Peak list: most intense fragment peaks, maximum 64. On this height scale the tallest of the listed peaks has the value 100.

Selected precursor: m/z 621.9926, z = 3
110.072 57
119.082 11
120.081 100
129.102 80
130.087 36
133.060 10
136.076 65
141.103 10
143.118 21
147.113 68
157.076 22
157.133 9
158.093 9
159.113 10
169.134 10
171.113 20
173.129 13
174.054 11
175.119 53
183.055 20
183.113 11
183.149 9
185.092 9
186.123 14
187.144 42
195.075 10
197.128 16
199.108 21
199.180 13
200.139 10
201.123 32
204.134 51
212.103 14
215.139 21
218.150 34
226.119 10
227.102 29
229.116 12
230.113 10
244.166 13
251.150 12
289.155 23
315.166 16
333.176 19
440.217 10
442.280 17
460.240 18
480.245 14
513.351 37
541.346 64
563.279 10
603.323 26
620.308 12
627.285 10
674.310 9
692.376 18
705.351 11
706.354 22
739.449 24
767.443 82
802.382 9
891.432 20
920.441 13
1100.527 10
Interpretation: RALTVPELTQQM(ox)FDAK 99%
Mods: oxidation on M12; Elemental formula: C81H134N22O26S; Monoisotopic mass: 1862.9560 Da; Backbone bonds with an ion: 8 of 15; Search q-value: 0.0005; Observed mass: 1862.956 Da; Order not fixed by the main ion series: R1-T4, P6-E7, L8-Q11
Peak labels:
ion	m/z
y1	147.113
y2	218.150
y3	333.176
y4	480.245
y5	627.285
b4	442.280
b5	541.346
b7	767.443
y1-H2O	129.102
y1-NH3	130.087
y2-H2O	200.139
y2-NH3	201.123
y3-H2O	315.166
y5-CH4SO	563.279
a5	513.351
a7	739.449
Imm-F	120.081

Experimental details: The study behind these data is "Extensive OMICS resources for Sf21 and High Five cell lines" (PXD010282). The study's record names Spodoptera frugiperda and Trichoplusia ni. Experimental condition: strain: Sf21; material: cells; extract: tryptic peptides, high pH reversed-phase prefractionated; method: MaxQuant Andromeda peak list, HCD FTMS. Protease used: trypsin. The peak lists were processed by MaxQuant, which moves fragments of known charge to their 1+ m/z.